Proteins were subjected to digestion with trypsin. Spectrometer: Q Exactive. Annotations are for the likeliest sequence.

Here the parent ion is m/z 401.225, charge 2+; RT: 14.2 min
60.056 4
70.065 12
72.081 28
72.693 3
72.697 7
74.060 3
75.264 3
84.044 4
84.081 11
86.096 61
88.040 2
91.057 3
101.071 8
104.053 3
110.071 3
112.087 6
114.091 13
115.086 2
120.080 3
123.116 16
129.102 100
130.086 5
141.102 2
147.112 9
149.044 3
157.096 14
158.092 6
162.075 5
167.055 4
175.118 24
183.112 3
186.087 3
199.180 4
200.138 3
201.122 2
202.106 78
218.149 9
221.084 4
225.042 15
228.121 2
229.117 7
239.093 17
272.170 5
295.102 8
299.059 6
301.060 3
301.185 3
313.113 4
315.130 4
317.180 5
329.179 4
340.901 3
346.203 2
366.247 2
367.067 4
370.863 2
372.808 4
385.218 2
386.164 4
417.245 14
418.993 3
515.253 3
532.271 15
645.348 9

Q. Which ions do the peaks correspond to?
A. 147.112 is y1; 218.149 is y2; 346.203 is y3; 417.245 is y4; 532.271 is y5; 645.348 is y6; 157.096 is b2; 130.086 is y1-NH3; 200.138 is y2-H2O; 201.122 is y2-NH3; 329.179 is y3-NH3; 129.102 is a2; 229.117 is internal LD; 315.130 is internal DAQ; 386.164 is internal DAQA; 72.081 is imm(V); 84.044 is imm(Q-NH3); 84.081 is imm(K-NH3); 86.096 is imm(L/I); 88.040 is imm(D); 101.071 is imm(Q)

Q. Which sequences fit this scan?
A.
  GVLDAQAK (99%)

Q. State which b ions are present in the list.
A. b2.

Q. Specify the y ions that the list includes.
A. y1, y2, y3, y4, y5 and y6.